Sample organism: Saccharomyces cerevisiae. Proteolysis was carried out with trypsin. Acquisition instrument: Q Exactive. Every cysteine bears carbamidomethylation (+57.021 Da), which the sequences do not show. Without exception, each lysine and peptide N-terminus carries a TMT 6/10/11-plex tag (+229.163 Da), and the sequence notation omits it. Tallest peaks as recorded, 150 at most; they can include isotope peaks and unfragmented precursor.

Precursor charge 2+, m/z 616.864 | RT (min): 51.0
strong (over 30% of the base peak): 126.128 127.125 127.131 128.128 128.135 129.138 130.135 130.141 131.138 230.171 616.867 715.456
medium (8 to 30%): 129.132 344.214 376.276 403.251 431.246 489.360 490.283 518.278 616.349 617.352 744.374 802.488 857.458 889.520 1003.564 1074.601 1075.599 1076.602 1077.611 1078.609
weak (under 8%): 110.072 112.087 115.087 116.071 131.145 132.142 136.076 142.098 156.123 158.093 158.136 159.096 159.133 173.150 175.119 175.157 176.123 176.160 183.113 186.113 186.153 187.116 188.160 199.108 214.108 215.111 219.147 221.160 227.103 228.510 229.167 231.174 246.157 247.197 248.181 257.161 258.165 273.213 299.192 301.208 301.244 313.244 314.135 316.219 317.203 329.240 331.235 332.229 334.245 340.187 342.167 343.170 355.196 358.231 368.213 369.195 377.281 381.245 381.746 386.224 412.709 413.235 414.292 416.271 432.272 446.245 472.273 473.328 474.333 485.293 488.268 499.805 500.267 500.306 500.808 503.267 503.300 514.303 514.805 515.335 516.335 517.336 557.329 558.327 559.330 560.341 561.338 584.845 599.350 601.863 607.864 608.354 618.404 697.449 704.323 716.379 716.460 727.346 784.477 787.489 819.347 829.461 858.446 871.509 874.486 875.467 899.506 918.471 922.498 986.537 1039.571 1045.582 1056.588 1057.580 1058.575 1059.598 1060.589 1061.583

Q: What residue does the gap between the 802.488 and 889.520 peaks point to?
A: That is a gap of 87.032, so it matches serine (S) (residue mass 87.032).

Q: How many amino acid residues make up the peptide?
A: Residue count: 7.

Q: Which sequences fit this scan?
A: NSSPELK
Confidence: 0.95

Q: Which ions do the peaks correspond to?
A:
126.128 reporter
127.125 reporter
127.131 reporter
128.128 reporter
128.135 reporter
129.132 reporter
129.138 reporter
130.135 reporter
130.141 reporter
131.138 reporter
131.145 reporter
132.142 reporter M+1
199.108 int. PE-28
227.103 int. PE
230.171 intact tag
231.174 intact tag M+1
314.135 int. SPE
316.219 a1
340.187 int. PEL
344.214 b1
358.231 y4^2
376.276 y1
377.281 y1 M+1
403.251 a2
413.235 b2-18
431.246 b2
489.360 y2
490.283 a3
500.267 b3-18
518.278 b3
607.864 p-18^2
608.354 p-17^2
616.867 p^2
697.449 y4-18
715.456 y4
716.379 a5
716.460 y4 M+1
727.346 b5-17
744.374 b5
784.477 y5-18
802.488 y5
829.461 a6
857.458 b6
871.509 y6-18
889.520 y6

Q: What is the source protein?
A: Small ribosomal subunit protein eS7A (RPS7A, P26786), residues 29 to 35.

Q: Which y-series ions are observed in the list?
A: y1, y2, y4, y5 and y6.

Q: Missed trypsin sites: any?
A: No, none.